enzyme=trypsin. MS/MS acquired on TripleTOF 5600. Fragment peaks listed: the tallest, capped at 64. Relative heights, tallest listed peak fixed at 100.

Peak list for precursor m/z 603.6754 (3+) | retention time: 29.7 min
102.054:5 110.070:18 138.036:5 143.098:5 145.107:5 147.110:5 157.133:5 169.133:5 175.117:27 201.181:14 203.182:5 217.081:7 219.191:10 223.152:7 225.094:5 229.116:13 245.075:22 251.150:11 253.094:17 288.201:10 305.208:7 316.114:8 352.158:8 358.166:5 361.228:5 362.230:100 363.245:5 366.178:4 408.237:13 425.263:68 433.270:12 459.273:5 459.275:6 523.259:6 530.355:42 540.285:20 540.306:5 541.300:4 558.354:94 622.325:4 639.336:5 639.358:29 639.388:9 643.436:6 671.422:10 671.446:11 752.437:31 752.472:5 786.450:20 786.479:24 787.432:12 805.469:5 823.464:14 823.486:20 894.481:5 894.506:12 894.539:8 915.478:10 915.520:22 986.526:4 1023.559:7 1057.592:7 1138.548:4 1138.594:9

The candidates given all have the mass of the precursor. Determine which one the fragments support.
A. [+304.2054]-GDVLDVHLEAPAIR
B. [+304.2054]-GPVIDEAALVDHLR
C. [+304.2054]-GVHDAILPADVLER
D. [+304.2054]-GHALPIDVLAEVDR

B, peptide [+304.2054]-GPVIDEAALVDHLR. The b and y ion matches total 3 for A, 16 for B, 2 for C and 2 for D.

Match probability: 99%
Ion assignments:
| m/z | ion |
|---|---|
| 175.117 | y1 |
| 288.201 | y2 |
| 425.263 | y3 |
| 540.285 | y4 |
| 639.358 | y5 |
| 752.437 | y6 |
| 823.486 | y7 |
| 894.506 | y8 |
| 1023.559 | y9 |
| 1138.594 | y10 |
| 362.230 | b1 |
| 558.354 | b3 |
| 671.446 | b4 |
| 786.479 | b5 |
| 915.520 | b6 |
| 1057.592 | b8 |
| 408.237 | y3-NH3 |
| 523.259 | y4-NH3 |
| 622.325 | y5-NH3 |
| 805.469 | y7-H2O |
| 530.355 | a3 |
| 217.081 | int(DE-CO) |
| 245.075 | int(DE) |
| 251.150 | int(HL) |
| 253.094 | int(DH) |
| 316.114 | int(DEA) |
| 366.178 | int(DHL) |
| 102.054 | E immonium |
| 110.070 | H immonium |